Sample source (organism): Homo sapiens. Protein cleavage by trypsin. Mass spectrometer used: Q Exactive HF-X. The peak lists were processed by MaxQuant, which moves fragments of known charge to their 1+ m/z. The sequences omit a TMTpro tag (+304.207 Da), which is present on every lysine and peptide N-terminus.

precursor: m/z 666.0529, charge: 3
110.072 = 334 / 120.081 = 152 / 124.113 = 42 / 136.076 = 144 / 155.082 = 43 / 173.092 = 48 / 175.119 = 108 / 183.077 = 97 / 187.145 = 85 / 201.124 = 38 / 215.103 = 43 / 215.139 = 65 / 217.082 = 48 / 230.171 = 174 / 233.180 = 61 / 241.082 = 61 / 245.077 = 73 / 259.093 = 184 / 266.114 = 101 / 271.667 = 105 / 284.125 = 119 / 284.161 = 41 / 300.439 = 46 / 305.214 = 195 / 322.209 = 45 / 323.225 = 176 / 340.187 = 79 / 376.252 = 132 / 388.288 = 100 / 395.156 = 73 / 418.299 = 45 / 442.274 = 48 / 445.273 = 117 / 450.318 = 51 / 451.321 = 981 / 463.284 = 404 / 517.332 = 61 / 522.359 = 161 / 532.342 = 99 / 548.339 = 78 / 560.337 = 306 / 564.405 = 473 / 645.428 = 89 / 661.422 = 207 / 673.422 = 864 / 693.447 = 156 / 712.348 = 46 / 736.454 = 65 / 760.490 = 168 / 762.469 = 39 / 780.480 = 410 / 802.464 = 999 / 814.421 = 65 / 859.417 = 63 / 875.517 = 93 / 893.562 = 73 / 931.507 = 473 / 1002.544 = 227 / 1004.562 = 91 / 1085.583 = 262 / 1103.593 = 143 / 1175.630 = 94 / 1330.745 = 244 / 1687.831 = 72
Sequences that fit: {"ASPLEEATLSELK": "99%"}
Modifications: only the fixed ones; Precursor error: -0.8 ppm; Matched intensity: 66%; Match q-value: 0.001; Source protein: ATP synthase peripheral stalk subunit OSCP, mitochondrial (ATP5PO, P48047); Residues: 146-158; Taxon: Homo sapiens; Measured neutral mass: 1995.137 Da; Specificity: one end was not made by the enzyme; Stretches of unproven order: none
Fragment matches: int. AT-H2O at 155.082, int. AT at 173.092, int. TL-CO at 187.145, int. LS at 201.124, int. TL at 215.139, int. SE at 217.082, int. EE-H2O at 241.082, int. EE at 259.093, cleaved tag at 305.214, int. PLE at 340.187, b1 at 376.252, b2-H2O at 445.273, y1 at 451.321, b2 at 463.284, a3 at 532.342, b3 at 560.337, y2 at 564.405, a4 at 645.428, b4 at 673.422, y3 at 693.447, y4-H2O at 762.469, y4 at 780.480, b5 at 802.464, y5 at 893.562, b6 at 931.507, b7 at 1002.544, b8-H2O at 1085.583, b8 at 1103.593